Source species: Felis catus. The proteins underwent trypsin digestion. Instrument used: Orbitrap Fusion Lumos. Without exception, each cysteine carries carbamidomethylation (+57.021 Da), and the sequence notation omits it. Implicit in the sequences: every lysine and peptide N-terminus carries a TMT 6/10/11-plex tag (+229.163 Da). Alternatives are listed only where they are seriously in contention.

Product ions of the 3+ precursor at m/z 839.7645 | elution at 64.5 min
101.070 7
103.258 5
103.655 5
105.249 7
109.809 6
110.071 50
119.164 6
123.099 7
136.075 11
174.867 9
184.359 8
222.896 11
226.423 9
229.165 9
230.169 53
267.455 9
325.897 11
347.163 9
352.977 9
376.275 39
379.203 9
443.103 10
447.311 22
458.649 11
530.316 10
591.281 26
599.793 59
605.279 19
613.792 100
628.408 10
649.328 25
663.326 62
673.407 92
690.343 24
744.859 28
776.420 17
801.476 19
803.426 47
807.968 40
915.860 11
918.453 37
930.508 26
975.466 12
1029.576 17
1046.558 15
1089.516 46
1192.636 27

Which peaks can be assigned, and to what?
376.275 -> y1 +K, 447.311 -> y2 +A, 673.407 -> y4 +PE, 930.508 -> y6 +EQ, 1029.576 -> y7 +V, 1192.636 -> y8 +Y, 530.316 -> b3 +SNV, 690.343 -> b4 +C, 803.426 -> b5 +I, 918.453 -> b6 +N(+0.98), 975.466 -> b7 +G, 1089.516 -> b8 +N, 613.792 -> b9^2 +H, 663.326 -> b10^2 +V, 744.859 -> b11^2 +Y, 605.279 -> b9-NH3^2, 101.070 -> imm. Q, 110.071 -> imm. H, 136.075 -> imm. Y, 230.169 -> cleaved tag

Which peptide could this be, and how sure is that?
- SNVCIN(+0.98)GNHVYVEQPEAK (confident)